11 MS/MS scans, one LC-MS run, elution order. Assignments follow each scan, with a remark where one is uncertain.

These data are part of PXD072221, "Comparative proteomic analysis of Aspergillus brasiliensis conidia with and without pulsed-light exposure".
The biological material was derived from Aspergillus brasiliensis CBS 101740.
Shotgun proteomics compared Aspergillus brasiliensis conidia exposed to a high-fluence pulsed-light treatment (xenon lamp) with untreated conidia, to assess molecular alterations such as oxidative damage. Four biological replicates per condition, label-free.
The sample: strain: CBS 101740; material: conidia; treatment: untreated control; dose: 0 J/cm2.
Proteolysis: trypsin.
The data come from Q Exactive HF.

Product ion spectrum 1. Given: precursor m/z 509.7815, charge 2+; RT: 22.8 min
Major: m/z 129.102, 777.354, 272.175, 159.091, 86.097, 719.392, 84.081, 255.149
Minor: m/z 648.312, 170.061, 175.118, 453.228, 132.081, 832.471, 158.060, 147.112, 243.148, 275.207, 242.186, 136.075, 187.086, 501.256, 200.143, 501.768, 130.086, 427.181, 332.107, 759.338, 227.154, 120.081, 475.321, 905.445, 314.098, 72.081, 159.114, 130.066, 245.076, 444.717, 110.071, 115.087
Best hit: WIDESLKK
Confidence: confident, 99%
What each peak is: 84.081 -> imm(K-NH3) | 86.097 -> imm(L/I) | 129.102 -> y1-H2O | 130.086 -> y1-NH3 | 147.112 -> y1 | 159.091 -> imm(W) | 272.175 -> a2 | 275.207 -> y2 | 314.098 -> internal-DES-H2O | 332.107 -> internal-DES | 475.321 -> y4 | 719.392 -> y6 | 832.471 -> y7

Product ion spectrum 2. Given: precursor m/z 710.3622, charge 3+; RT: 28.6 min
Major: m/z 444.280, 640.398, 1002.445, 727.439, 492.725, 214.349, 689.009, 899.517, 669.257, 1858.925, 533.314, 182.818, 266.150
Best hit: VASDRQEDTVETASPVPVTK
Confidence: probable, 90%
What each peak is: 444.280 -> y4 | 492.725 -> b9-H2O²⁺ | 640.398 -> y6 | 727.439 -> y7 | 899.517 -> y9 | 1002.445 -> b9

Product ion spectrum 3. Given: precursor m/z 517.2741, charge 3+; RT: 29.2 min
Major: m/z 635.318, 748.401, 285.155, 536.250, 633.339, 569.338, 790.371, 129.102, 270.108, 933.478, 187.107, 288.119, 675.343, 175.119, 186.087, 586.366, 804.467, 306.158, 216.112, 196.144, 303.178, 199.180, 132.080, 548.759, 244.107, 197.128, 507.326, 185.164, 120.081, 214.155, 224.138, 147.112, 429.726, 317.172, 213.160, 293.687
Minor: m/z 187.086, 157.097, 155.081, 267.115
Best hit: QLIVALNKM[+15.9949]DTC[+57.0215]K
Confidence: possible, 60%
Alternatives: something else (possible, 40%)
What each peak is: 129.102 -> y1-H2O | 147.112 -> y1 | 214.155 -> a2 | 224.138 -> b2-H2O | 507.326 -> b5-H2O | 548.759 -> y9²⁺
Likely also present: VGQIVTEMR/2 at m/z 516.78, with 157.097 -> b2 | 175.119 -> y1 | 285.155 -> b3 | 306.158 -> y2 | 536.250 -> y4 | 635.318 -> y5 | 748.401 -> y6 | 933.478 -> y8

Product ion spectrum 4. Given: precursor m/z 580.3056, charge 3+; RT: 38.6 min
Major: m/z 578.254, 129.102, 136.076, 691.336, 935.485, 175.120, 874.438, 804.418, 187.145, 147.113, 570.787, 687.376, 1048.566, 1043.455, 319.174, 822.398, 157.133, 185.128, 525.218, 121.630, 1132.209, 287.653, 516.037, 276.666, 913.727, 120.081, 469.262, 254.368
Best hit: LAGSSKDYIIIGSDSGR
Confidence: probable, 90%
What each peak is: 136.076 -> imm(Y) | 157.133 -> a2 | 175.120 -> y1 | 185.128 -> b2 | 319.174 -> y3 | 578.254 -> y6 | 691.336 -> y7 | 804.418 -> y8 | 822.398 -> b8 | 935.485 -> b9 | 1048.566 -> b10

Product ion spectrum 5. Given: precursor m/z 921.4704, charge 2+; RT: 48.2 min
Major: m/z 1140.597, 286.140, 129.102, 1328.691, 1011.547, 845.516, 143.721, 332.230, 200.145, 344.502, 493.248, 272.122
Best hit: IDGVESTEAANFYLGKK
Confidence: probable, 90%
What each peak is: 129.102 -> y1-H2O | 272.122 -> internal-DGV | 286.140 -> b3 | 332.230 -> y3 | 1011.547 -> y9 | 1140.597 -> y10 | 1328.691 -> y12

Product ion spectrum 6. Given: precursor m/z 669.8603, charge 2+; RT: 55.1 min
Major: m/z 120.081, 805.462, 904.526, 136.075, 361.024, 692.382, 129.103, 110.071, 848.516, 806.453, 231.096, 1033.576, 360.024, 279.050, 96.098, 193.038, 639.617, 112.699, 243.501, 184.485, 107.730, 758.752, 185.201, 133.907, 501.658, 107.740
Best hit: FGTEVITETITK
Confidence: probable, 90%
What each peak is: 120.081 -> imm(F) | 129.103 -> y1-H2O | 692.382 -> y6 | 805.462 -> y7 | 904.526 -> y8 | 1033.576 -> y9

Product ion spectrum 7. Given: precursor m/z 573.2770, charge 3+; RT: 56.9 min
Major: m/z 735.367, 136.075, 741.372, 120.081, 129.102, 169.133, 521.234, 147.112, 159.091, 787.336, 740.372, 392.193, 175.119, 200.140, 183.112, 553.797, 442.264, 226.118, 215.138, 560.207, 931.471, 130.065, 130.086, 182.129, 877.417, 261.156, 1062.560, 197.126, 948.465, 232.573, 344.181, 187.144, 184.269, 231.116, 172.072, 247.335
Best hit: QVWGNSDPVTLEMNK
Confidence: probable, 90%
What each peak is: 129.102 -> y1-H2O | 130.086 -> y1-NH3 | 147.112 -> y1 | 159.091 -> imm(W) | 200.140 -> a2 | 261.156 -> y2 | 344.181 -> internal-TLE | 392.193 -> y3 | 521.234 -> y4 | 735.367 -> y6 | 787.336 -> b7

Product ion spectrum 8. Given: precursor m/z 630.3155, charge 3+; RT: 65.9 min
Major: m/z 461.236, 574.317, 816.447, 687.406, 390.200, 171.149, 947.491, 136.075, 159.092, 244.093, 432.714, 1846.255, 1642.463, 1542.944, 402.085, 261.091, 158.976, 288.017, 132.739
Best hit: VVEENELEMEIIANEK
Confidence: probable, 90%
What each peak is: 171.149 -> a2 | 244.093 -> internal-EN | 261.091 -> internal-EM | 390.200 -> y3 | 461.236 -> y4 | 574.317 -> y5 | 687.406 -> y6 | 816.447 -> y7 | 947.491 -> y8

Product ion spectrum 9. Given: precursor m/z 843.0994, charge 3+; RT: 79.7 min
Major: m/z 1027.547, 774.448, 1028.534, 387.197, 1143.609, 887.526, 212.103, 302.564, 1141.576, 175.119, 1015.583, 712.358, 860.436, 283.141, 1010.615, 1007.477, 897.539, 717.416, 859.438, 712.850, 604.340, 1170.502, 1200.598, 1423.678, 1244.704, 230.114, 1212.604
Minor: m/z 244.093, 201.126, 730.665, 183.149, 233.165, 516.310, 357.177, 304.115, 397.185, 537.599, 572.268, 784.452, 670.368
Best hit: QDLPNAM[+15.9949]SPAEITQQLGLQSLTR
Confidence: probable, 90%
What each peak is: 175.119 -> y1 | 244.093 -> b2 | 283.141 -> internal-PNA | 357.177 -> b3 | 604.340 -> y5 | 717.416 -> y6 | 774.448 -> y7 | 887.526 -> y8 | 1015.583 -> y9 | 1028.534 -> y19-H2O²⁺ | 1170.502 -> b11 | 1244.704 -> y11

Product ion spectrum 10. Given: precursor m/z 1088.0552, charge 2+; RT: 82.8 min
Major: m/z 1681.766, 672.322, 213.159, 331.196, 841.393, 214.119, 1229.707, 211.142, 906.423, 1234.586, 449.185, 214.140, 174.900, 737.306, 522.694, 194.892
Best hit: IVAPIPGMYVEVSFPEDPSK
Confidence: probable, 90%
What each peak is: 211.142 -> internal-PI | 213.159 -> b2 | 331.196 -> y3 | 449.185 -> internal-PGMY | 672.322 -> y6 | 841.393 -> y15²⁺ | 906.423 -> y8 | 1681.766 -> y15

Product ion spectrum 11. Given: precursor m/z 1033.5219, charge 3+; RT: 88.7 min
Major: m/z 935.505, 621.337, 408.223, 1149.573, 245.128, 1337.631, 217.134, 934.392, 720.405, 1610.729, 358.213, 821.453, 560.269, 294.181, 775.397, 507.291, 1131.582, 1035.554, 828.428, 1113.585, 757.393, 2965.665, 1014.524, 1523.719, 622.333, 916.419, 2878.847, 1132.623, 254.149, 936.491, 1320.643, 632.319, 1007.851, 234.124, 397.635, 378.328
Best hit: ATVEFNLASVVPFISDAGMDVNTVNVNFK
Confidence: probable, 90%
What each peak is: 217.134 -> internal-PF-CO | 245.128 -> internal-PF | 254.149 -> y4²⁺ | 294.181 -> y2 | 358.213 -> internal-PFI | 408.223 -> y3 | 507.291 -> y4 | 560.269 -> internal-PFISD | 621.337 -> y5 | 720.405 -> y6 | 757.393 -> b7-H2O | 775.397 -> b7 | 821.453 -> y7 | 828.428 -> b8-H2O | 935.505 -> y8 | 1014.524 -> b10-H2O | 1113.585 -> b11-H2O | 1131.582 -> y10-H2O | 1149.573 -> y10 | 1320.643 -> y12-NH3 | 1337.631 -> y12 | 1523.719 -> y14 | 1610.729 -> y15